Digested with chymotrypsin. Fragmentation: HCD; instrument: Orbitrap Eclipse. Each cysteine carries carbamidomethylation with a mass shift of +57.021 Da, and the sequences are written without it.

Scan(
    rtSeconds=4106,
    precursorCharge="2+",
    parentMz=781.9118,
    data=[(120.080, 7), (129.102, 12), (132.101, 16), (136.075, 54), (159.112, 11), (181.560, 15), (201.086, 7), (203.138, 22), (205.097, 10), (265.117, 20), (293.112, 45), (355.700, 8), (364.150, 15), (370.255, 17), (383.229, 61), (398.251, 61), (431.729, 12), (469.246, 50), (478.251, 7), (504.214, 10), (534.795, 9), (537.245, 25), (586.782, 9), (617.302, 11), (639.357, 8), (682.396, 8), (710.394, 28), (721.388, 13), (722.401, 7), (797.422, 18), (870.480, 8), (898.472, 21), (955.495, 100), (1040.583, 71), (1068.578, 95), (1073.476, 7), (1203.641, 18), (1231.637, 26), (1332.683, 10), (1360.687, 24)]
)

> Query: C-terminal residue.
Leucine or isoleucine (L/I).

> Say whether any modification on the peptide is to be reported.
No modifications to list.

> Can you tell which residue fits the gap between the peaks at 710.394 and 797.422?
The residue matching the gap of 87.028 is serine (S), residue mass 87.032.

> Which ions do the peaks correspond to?
132.101 y1, 203.138 y2, 398.251 b4, 639.357 b7, 710.394 b8, 355.700 b8^2, 797.422 b9, 898.472 b10, 955.495 b11, 478.251 b11^2, 1068.578 b12, 534.795 b12^2, 1231.637 b13, 1360.687 b14, 469.246 b11-18^2, 370.255 a4, 682.396 a8, 870.480 a10, 1040.583 a12, 1203.641 a13, 1332.683 a14, 201.086 internal EA, 265.117 internal YE-28, 293.112 internal YE, 364.150 internal YEA, 136.075 imm(Y)

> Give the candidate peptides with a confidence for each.
RAAVPSGASTGIYEAL, almost certain, 99%

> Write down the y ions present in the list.
y1 and y2.

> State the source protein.
Gamma-enolase (ENO2, P09104), residues 32 to 47; number of other genes with the same peptide: 2.

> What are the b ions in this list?
b4, b7, b8, b9, b10, b11, b12, b13 and b14.